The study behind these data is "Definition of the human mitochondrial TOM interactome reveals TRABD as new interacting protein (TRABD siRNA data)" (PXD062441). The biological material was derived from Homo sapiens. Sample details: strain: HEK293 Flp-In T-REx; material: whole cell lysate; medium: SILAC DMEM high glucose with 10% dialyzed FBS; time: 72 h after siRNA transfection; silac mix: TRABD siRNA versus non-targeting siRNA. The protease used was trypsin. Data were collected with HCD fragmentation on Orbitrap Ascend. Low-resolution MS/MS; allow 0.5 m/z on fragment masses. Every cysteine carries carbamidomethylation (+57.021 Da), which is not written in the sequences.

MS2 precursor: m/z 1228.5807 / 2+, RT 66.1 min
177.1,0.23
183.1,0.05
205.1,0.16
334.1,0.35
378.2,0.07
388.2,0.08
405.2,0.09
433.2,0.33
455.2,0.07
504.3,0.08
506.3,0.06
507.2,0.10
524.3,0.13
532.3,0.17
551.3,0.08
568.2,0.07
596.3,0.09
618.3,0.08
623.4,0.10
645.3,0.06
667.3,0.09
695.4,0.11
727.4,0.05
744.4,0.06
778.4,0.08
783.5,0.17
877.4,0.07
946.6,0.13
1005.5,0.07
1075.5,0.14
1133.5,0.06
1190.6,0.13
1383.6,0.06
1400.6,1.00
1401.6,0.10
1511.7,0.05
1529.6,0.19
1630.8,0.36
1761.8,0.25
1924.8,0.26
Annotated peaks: 177.1 a2 | 205.1 b2 | 334.1 b3 | 378.2 y3-H2O | 405.2 a4 | 433.2 b4 | 504.3 a5 | 506.3 y4-H2O | 507.2 y4-NH3 | 524.3 y4 | 532.3 b5 | 623.4 y5 | 667.3 a6 | 695.4 b6 | 783.5 y6 | 946.6 y7 | 1075.5 y8 | 1190.6 y9 | 1383.6 y11-NH3 | 1400.6 y11 | 1401.6 y11 isotope | 1511.7 y12-H2O | 1529.6 y12 | 1630.8 y13 | 1761.8 y14 | 1924.8 y15
Putative peptide: GFEVVYMTEPIDEYCVQQLK[Label:13C(6)15N(2)]
Estimated confidence: almost certain
Other possibilities: n/a
Calculated mass: 2455.1531 Da | Explained intensity: 84%